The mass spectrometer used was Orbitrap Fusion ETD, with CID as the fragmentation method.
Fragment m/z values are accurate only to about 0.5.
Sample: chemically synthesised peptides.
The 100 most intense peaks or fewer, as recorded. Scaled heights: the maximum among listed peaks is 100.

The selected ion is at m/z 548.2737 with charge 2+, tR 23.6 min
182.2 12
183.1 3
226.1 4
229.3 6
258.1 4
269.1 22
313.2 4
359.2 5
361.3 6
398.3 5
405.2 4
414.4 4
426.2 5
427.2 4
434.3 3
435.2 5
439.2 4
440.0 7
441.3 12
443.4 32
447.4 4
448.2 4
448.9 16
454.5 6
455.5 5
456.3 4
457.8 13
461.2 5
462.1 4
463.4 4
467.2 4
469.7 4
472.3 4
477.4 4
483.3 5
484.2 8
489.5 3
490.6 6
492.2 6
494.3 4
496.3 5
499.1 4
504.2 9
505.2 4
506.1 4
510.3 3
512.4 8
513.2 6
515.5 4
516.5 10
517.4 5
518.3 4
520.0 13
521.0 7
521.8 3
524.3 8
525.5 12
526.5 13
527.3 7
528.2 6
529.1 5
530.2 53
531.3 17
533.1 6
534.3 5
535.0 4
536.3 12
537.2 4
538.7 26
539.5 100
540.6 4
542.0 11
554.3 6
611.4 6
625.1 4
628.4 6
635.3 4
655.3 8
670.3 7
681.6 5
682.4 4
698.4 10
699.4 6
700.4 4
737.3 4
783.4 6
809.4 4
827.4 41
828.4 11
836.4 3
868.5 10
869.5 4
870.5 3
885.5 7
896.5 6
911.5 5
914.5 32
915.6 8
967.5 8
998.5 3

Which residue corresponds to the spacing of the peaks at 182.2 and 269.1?
Spacing 86.9 -> serine (S), residue mass 87.0.

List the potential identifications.
1) KPSGALGSESY (99%)

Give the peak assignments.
[(182.2, "y1"), (226.1, "b2"), (269.1, "y2"), (313.2, "b3"), (441.3, "b5"), (457.8, "b10++"), (467.2, "y4-H2O"), (536.3, "b6-H2O"), (539.5, "precursor-H2O++"), (554.3, "b6"), (611.4, "b7"), (655.3, "y6"), (698.4, "b8"), (783.4, "y8"), (809.4, "b9-H2O"), (827.4, "b9"), (828.4, "b9 isotope"), (896.5, "b10-H2O"), (914.5, "b10"), (915.6, "b10 isotope"), (967.5, "y10")]

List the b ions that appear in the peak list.
b2, b3, b5, b6, b7, b8, b9 and b10.